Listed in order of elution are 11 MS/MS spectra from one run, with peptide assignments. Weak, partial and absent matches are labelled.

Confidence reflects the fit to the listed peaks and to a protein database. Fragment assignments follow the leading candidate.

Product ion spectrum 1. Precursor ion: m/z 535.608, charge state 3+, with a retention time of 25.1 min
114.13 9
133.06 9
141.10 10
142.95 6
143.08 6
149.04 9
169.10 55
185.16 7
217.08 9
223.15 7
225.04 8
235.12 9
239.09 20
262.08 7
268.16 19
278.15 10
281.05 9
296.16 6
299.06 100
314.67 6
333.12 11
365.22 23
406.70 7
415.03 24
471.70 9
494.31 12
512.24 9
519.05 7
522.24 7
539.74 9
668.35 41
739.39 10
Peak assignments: 169.10 (b2); 668.35 (y6); 365.22 (b4); 268.16 (b3); 494.31 (y4); 333.12 (internal-SAAC); 278.15 (internal-PPT-H2O); 141.10 (a2); 739.39 (y7); 296.16 (internal-PPT)
Candidate sequences:
  PAVPPTTDSAACPHIK (probable)
Chemical formula: C70H113N19O22S | Calculated mass: 1603.8028 Da | Order taken from the database: P1-A2, P5-S9, A11-C12, P13-K16

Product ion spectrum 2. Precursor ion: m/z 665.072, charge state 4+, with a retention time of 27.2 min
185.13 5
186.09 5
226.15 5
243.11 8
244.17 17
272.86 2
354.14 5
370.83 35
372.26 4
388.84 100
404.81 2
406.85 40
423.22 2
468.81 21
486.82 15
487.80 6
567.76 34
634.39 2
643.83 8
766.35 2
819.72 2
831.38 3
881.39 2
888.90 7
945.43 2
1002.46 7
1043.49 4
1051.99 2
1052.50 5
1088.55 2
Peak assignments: 244.17 (y2); 643.83 (y10++); 888.90 (y14++); 1002.46 (y16++); 226.15 (y2-H2O); 185.13 (b2); 1043.49 (y17-NH3++); 372.26 (y3); 831.38 (y13++); 1051.99 (y17++); 945.43 (y15++); 634.39 (y5)
Candidate sequences:
  LAQGGQVNLDMEDHRDEDYVKPK (probable)
Chemical formula: C112H177N33O40S | Calculated mass: 2656.2551 Da | Order taken from the database: L1-A2, Q3-Q6, M11-D13, H14-D18, Y19-V20, P22-K23

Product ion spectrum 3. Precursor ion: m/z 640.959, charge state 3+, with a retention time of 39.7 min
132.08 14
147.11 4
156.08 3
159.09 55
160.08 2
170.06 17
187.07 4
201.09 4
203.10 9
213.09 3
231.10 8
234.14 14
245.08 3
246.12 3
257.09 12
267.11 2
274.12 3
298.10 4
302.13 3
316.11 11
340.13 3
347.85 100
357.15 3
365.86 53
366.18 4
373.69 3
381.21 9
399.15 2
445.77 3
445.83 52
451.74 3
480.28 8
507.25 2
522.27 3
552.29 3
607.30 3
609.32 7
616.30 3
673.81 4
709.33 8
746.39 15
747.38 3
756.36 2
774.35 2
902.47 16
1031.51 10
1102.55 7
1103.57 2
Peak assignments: 159.09 (imm. W); 902.47 (y8); 746.39 (y6); 234.14 (y2); 316.11 (internal-EAD); 1031.51 (y9); 381.21 (y3); 709.33 (y13++); 480.28 (y4); 609.32 (y5); 1102.55 (y10); 147.11 (y1); 298.10 (internal-EAD-H2O); 673.81 (y12++); 366.18 (internal-VHE); 607.30 (y11-H2O++); 274.12 (b2); 357.15 (b3-H2O); 616.30 (y11++); 373.69 (y6++); 451.74 (y8++); 302.13 (internal-TEA); 246.12 (a2)
Candidate sequences:
  WSTEADEAEGVHEVFSK (secure)
Chemical formula: C84H121N21O31 | Calculated mass: 1919.8537 Da | Order taken from the database: W1-S2, T3-E4, G10-V11

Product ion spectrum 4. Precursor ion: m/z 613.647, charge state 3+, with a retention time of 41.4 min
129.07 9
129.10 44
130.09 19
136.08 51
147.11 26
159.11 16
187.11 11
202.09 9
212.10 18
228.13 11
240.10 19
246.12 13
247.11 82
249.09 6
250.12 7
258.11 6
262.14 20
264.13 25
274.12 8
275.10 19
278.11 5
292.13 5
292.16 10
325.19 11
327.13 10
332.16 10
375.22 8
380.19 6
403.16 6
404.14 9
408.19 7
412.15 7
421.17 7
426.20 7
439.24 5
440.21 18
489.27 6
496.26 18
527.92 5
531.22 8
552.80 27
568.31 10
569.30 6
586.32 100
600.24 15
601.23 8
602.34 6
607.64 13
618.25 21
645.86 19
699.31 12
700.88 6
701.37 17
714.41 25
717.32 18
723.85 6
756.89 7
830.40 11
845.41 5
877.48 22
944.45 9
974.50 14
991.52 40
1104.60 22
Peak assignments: 586.32 (y5); 136.08 (imm. Y); 129.10 (y1-H2O); 991.52 (y8); 552.80 (y9++); 147.11 (y1); 714.41 (y6); 264.13 (a2); 877.48 (y7); 1104.60 (y9); 618.25 (b5-H2O); 262.14 (y2); 645.86 (y11++); 130.09 (y1-NH3); 275.10 (b2-NH3); 240.10 (internal-EQ-H2O); 212.10 (internal-PN); 717.32 (b6-H2O); 496.26 (y8++); 440.21 (internal-PNID); 701.37 (y12-NH3++); 159.11 (internal-SV-CO); 974.50 (y8-NH3); 607.64 (p-H2O+++); 228.13 (internal-IN); 830.40 (b7-H2O); 325.19 (internal-PNI); 187.11 (internal-SV); 568.31 (y5-H2O); 292.16 (internal-YK); 944.45 (b8-H2O); 404.14 (b3-NH3); 531.22 (b4-H2O); 274.12 (b2-H2O); 375.22 (y3); 421.17 (b3); 250.12 (internal-NY-CO); 602.34 (y10++); 569.30 (y5-NH3); 700.88 (y12-H2O++); 403.16 (b3-H2O); 489.27 (y4); 723.85 (b12-H2O++); 258.11 (internal-EQ); 292.13 (b2); 439.24 (y7++); 278.11 (internal-NY)
Candidate sequences:
  QYEQSVINYKPNIDK (secure)
Chemical formula: C82H127N21O27 | Calculated mass: 1837.9210 Da | Order taken from the database: Q1-Y2

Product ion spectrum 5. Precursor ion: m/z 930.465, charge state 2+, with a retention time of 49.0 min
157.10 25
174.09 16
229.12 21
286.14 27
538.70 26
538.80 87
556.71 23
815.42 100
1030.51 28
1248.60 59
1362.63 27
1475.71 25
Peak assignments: 815.42 (y7); 1248.60 (y11); 1030.51 (y9); 1362.63 (y12); 286.14 (b3); 157.10 (b2); 1475.71 (y13); 229.12 (internal-VE)
Candidate sequences:
  GVEVLNSMSQPVELSDR (probable)
Chemical formula: C77H130N22O29S | Calculated mass: 1858.9095 Da | From protein: T-complex protein 1 subunit delta (cct4.L, Q6GN66) | Order taken from the database: G1-V2, S7-M8, S9-Q10, P11-R17

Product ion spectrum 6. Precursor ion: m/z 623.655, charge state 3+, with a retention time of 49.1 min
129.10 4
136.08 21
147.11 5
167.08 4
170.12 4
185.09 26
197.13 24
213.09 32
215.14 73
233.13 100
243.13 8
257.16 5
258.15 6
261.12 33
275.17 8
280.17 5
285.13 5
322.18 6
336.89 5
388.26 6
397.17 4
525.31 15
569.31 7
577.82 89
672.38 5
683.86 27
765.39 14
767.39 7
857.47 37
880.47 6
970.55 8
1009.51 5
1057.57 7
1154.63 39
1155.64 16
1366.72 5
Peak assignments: 233.13 (internal-PY-CO); 577.82 (y10++); 215.14 (a2); 1154.63 (y10); 857.47 (y7); 261.12 (internal-PY); 213.09 (internal-PD); 683.86 (y12++); 185.09 (internal-PS); 136.08 (imm. Y); 525.31 (y4); 765.39 (y13++); 243.13 (b2); 275.17 (y2); 970.55 (y8); 1057.57 (y9); 569.31 (y10-NH3++); 388.26 (y3); 258.15 (y2-NH3); 322.18 (b3-H2O); 285.13 (internal-FH); 1366.72 (y12); 672.38 (y5); 147.11 (y1); 257.16 (y2-H2O); 397.17 (internal-PDPS); 129.10 (y1-H2O); 167.08 (internal-PS-H2O)
Candidate sequences:
  ELPYPDPSLGQFHIQK (secure)
Chemical formula: C87H129N21O25 | Calculated mass: 1867.9468 Da | From protein: Heat shock 70 kDa protein 4 (hspa4.L, A0A1L8GXI4) | Order taken from the database: E1-L2, P5-D6, G10-Q11

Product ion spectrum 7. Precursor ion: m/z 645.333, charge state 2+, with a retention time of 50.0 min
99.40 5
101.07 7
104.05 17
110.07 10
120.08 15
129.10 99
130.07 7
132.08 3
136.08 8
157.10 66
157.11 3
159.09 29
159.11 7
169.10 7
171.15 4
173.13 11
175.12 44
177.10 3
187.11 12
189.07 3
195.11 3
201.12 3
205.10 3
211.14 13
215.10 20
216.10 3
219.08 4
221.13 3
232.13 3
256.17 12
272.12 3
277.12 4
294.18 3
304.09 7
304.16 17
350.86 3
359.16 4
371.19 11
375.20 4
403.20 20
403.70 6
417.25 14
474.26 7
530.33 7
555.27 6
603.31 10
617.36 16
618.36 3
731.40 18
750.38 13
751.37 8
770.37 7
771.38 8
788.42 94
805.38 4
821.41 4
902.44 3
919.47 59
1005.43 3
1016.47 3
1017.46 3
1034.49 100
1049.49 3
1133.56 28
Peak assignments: 1034.49 (y9); 129.10 (a2); 788.42 (y7); 157.10 (b2); 919.47 (y8); 175.12 (y1); 1133.56 (y10); 215.10 (internal-VD); 731.40 (y6); 104.05 (imm. M); 304.16 (y2); 617.36 (y5); 417.25 (y3); 187.11 (internal-VD-CO); 256.17 (b3); 371.19 (b4); 173.13 (internal-SL-CO); 530.33 (y4); 304.09 (internal-DMG); 1017.46 (y9-NH3); 201.12 (internal-SL); 1016.47 (y9-H2O); 902.44 (y8-NH3); 157.11 (y1-H2O); 189.07 (internal-MG)
Candidate sequences:
  GVVDMGNSLIER (secure)
Chemical formula: C53H92N16O19S | Calculated mass: 1288.6445 Da | Order taken from the database: G1-V2
Another precursor seems to contribute: KDDPVTNLNNAFEVAER [z=3] - 359.16 (b3); 375.20 (y3); 555.27 (b5); 603.31 (y5); 750.38 (y6); 770.37 (b7); 821.41 (y7)

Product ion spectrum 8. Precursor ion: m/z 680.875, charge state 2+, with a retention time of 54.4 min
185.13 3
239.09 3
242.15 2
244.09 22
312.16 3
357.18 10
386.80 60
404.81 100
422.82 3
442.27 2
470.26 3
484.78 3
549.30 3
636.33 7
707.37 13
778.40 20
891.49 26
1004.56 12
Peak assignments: 891.49 (y9); 244.09 (b3); 778.40 (y8); 707.37 (y7); 1004.56 (y10); 357.18 (b4); 636.33 (y6); 470.26 (b5); 549.30 (y5); 242.15 (internal-GAL); 442.27 (a5)
Candidate sequences:
  DGALLLAASSLSSR (secure)
Chemical formula: C57H101N17O21 | Calculated mass: 1359.7358 Da | Order taken from the database: D1-A3, S10-R14

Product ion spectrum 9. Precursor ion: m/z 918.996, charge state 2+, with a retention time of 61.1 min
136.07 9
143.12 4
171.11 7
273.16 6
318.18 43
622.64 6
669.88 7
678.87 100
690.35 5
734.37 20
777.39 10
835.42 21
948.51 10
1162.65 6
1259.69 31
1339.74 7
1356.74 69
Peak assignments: 678.87 (y13++); 1356.74 (y13); 318.18 (b3); 1259.69 (b12); 835.42 (y8); 734.37 (y7); 948.51 (y9); 136.07 (imm. Y); 669.88 (y13-H2O++); 171.11 (b2); 1339.74 (y13-NH3); 1162.65 (y11); 143.12 (a2)
Candidate sequences:
  GLFYPPTLITGVNTTSR (secure)
Chemical formula: C84H133N21O25 | Calculated mass: 1835.9781 Da | Order taken from the database: G1-L2, T7-L8, G11-V12, N13-R17

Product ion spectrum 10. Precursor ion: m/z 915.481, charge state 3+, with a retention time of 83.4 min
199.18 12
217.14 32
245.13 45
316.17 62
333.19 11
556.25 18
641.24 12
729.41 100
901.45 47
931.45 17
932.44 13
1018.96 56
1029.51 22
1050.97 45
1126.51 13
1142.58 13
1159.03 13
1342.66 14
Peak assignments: 729.41 (b8); 901.45 (y8); 1029.51 (y9); 1342.66 (b14); 1142.58 (y10); 199.18 (a2); 333.19 (y3)
Candidate sequences:
  ILSGGLSTELENAGFLLQGDPLWSAR (uncertain)

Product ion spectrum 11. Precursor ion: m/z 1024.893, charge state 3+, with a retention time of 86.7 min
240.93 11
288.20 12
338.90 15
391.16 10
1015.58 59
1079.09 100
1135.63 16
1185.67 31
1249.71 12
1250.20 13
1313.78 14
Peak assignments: 1079.09 (y20++); 1015.58 (y9); 1135.63 (y21++); 1313.78 (y12); 288.20 (y2); 1249.71 (y23++); 391.16 (b4)
Candidate sequences:
  GFADALEVIPFTLAENAGLKPISTVTELR (probable)
Chemical formula: C140H226N34O43 | Calculated mass: 3071.6543 Da | From protein: T-complex protein 1 subunit delta (cct4.L, Q6GN66) | Order taken from the database: G1-D4, A5-L6, E7-V8, P10-A17, G18-K20, P21-E27, L28-R29

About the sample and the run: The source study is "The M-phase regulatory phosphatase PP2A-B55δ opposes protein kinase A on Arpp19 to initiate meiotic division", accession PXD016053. Sample organism: Xenopus laevis. Proteins trypsin-digested overnight, desalted on ZipTip C18; nanoLC (50 cm PepMap C18, 98 min gradient) on Q Exactive Plus, full scan 70,000 resolution, HCD Top20 data-dependent MS/MS. Digest: trypsin. MS instrument: Q Exactive Plus.